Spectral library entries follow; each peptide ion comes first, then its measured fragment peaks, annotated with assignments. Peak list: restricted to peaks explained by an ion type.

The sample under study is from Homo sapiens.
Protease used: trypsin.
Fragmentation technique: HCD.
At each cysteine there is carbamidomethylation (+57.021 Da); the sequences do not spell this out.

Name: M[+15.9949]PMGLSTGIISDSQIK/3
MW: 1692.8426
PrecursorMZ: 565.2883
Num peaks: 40
101.071 49 imm. Q
104.053 29 imm. M
129.102 65 y1-H2O
130.086 47 y1-NH3
147.113 85 y1
173.128 43 int LS-CO
201.123 75 int LS
203.066 70 int SD
216.098 86 int SQ
245.095 46 b2
260.197 95 y2
290.098 27 int SDS
313.114 25 int DSQ-H2O
331.125 40 int DSQ
371.228 29 y3-NH3
387.206 70 y7-NH3++
388.255 24 y3
395.719 37 y7++
418.157 130 int SDSQ
433.157 38 b4
475.287 217 y4
518.246 53 a5
546.241 133 b5
590.314 211 y5
615.263 24 b6-H2O
633.274 37 b6
659.336 36 y6-H2O
677.346 999 y6
727.344 45 b8-CH4SO
763.349 24 a8
772.418 23 y7-H2O
773.328 103 b8-H2O
773.398 27 y7-NH3
790.430 462 y7
791.342 265 b8
840.427 45 b9-CH4SO
876.431 49 a9
886.413 45 b9-H2O
904.427 169 b9
960.536 24 y9
Reliability: 0.95

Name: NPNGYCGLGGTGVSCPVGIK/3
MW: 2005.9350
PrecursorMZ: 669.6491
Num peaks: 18
129.102 279 y1-H2O
130.086 128 y1-NH3
133.042 124 imm. C(cam)
136.075 786 imm. Y
147.112 254 y1
159.112 414 y3++
198.086 176 int GGT-H2O
212.102 158 b2
216.097 200 int GGT
317.217 213 y3
513.338 492 y5
673.369 222 y6
760.398 999 y7
763.279 333 b7
841.402 91 y17++
859.465 211 y8
876.359 197 b8
916.492 408 y9
Reliability: 0.99

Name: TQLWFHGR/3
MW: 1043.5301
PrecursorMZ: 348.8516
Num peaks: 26
101.072 94 imm. Q
110.072 416 imm. H
112.087 60 imm. R-NH3
120.081 479 imm. F
158.093 54 y1-NH3
159.092 810 imm. W
175.119 271 y1
185.104 234 y3++
212.103 46 b2-H2O
215.114 36 y2-NH3
230.114 172 b2
232.141 457 y2
257.139 36 int FH-CO
258.637 134 y4++
272.176 181 int LW-CO
285.135 113 int FH
300.170 88 int LW
343.164 347 y5-NH3++
351.678 199 y5++
352.174 131 y3-NH3
369.200 696 y3
408.219 106 y6++
463.737 214 y7-NH3++
499.240 43 y4-NH3
516.269 999 y4
702.348 422 y5
Reliability: 0.99

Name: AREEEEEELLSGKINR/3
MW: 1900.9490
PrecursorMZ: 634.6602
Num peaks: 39
175.119 75 y1
186.125 16 int GK
228.146 16 b2
241.082 51 int EE-H2O
259.093 68 int EE
289.163 54 y2
294.186 74 y5++
337.702 211 y6++
386.240 31 int LSGK
394.244 165 y7++
402.248 121 y3
437.183 73 b7++
450.787 90 y8++
486.233 59 b4
492.698 19 b8-H2O++
501.707 148 b8++
515.308 43 y9++
530.342 82 y4
558.247 47 b9++
570.341 17 y5-NH3
579.829 16 y10++
587.364 364 y5
615.277 114 b5
628.657 119 precursor-H2O+++
628.988 178 precursor-NH3+++
656.392 16 y6-H2O
657.370 42 y6-NH3
674.396 999 y6
744.317 163 b6
787.480 495 y7
873.359 287 b7
900.571 94 y8
974.411 50 a8
984.398 18 b8-H2O
1002.404 796 b8
1115.488 443 b9
1228.569 84 b10
1315.613 16 b11
1316.608 17 b11 isotope
Reliability: 0.99

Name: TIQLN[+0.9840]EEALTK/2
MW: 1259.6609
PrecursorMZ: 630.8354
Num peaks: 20
129.102 82 y1-H2O
130.086 30 y1-NH3
147.112 51 y1
187.143 999 a2
197.127 46 b2-H2O
214.153 24 int IQ-CO
215.138 255 b2
242.149 37 int IQ
245.076 39 int N[+0.9840]E
248.159 110 y2
343.196 153 b3
361.243 81 y3
432.281 98 y4
514.766 293 y9-H2O++
561.321 97 y5
690.363 122 y6
805.396 222 y7
918.476 339 y8
1028.524 142 y9-H2O
1046.536 381 y9
Reliability: 0.99